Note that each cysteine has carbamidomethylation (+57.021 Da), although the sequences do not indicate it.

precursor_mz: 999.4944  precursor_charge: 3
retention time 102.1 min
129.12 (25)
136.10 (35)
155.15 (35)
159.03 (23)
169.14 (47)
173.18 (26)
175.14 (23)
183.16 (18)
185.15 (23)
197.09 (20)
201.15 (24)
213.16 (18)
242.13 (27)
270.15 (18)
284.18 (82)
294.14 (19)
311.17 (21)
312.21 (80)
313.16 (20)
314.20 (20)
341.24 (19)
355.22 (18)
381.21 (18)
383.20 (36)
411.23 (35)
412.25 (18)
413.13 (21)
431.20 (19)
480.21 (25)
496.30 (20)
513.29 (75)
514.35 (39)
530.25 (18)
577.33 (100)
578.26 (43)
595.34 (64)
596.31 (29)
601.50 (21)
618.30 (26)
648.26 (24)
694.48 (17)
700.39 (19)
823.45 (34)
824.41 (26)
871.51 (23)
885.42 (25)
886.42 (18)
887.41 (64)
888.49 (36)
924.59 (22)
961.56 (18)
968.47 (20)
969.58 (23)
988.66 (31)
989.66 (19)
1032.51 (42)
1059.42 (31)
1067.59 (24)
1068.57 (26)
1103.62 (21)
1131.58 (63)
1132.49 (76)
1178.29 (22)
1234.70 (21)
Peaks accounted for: 294.14 [y2], 480.21 [y3], 577.33 [y4], 648.26 [y5], 887.41 [y8], 988.66 [y9], 1059.42 [y10], 1234.70 [y24^2], 885.42 [b8], 1032.51 [b9], 1131.58 [b10], 969.58 [b18^2], 129.12 [y1-H2O], 924.59 [y18-H2O^2], 1103.62 [a10], 159.03 [W immonium], 578.26 [y4 M+1], 888.49 [y8 M+1], 989.66 [y9 M+1]
Candidates:
  FM(ox)HPGDALFVPGEPVDVLATPAAAPWM(ox)K, 90%
Modified residues: oxidation on M2 and oxidation on M27 | Molecular formula: C139H206N32O38S2 | Calculated monoisotopic mass: 2995.4612 Da | Precursor error: +0.0 ppm | Matched intensity: 33% | Cleavages seen: 11 of 27 | Neutral mass: 2995.461 Da

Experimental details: Organism(s): Mycolicibacterium smegmatis. The sample: material: whole cells; medium: Middlebrook 7H9; time: mid-exponential phase (OD600 0.8); genotype: wild type. The peptides result from digestion with trypsin. The measurements were made on Orbitrap Fusion. MS2 resolution: low (0.5 m/z tolerance).